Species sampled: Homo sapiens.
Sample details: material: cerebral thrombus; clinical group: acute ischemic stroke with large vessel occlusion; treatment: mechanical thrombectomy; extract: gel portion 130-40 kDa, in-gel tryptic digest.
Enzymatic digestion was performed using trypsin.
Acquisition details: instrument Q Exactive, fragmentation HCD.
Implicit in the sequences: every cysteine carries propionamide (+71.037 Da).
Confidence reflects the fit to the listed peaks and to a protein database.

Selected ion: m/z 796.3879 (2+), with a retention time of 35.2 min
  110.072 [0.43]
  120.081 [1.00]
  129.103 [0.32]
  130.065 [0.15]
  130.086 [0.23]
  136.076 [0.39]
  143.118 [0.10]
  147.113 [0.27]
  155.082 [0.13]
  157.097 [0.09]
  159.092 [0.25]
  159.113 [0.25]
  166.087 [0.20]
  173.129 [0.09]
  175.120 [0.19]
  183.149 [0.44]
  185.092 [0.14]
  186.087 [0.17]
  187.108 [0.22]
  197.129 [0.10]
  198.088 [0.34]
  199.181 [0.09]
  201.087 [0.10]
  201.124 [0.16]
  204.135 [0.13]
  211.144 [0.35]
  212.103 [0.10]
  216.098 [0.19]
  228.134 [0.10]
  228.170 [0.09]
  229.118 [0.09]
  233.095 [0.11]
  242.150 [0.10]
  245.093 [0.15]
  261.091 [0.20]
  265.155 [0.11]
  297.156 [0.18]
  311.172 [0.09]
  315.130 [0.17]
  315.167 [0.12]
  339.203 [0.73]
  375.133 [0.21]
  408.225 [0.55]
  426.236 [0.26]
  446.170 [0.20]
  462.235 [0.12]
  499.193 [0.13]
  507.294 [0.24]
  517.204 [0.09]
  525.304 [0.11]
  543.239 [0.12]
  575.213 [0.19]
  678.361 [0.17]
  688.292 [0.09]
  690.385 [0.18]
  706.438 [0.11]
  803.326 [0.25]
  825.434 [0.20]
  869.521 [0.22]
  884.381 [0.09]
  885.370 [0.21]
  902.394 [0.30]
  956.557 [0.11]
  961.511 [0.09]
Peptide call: MENAELDVPIQSVF (prob. 99%)
Modifications: none
Elemental formula: C70H110N16O24S
Calculated monoisotopic mass: 1590.7600 Da
Precursor error: +0.8 ppm
Bond coverage: 9 of 13
Species: Homo sapiens
Precursor neutral mass: 1590.761 Da
Termini: one end was not made by the enzyme
Order not fixed by the main ion series: M1-E2, P9-S12
Peak labels:
imm F: 120.081
y1: 166.087
a2: 233.095
b2: 261.091
y2: 265.155
internal QSV-H2O: 297.156
internal ENA: 315.130
internal QSV: 315.167
internal PIQ: 339.203
b3: 375.133
internal PIQS: 426.236
b4: 446.170
y4-H2O: 462.235
internal PIQSV: 525.304
b5: 575.213
b6: 688.292
y6: 690.385
b7: 803.326
b8-H2O: 884.381
b8-NH3: 885.370
b8: 902.394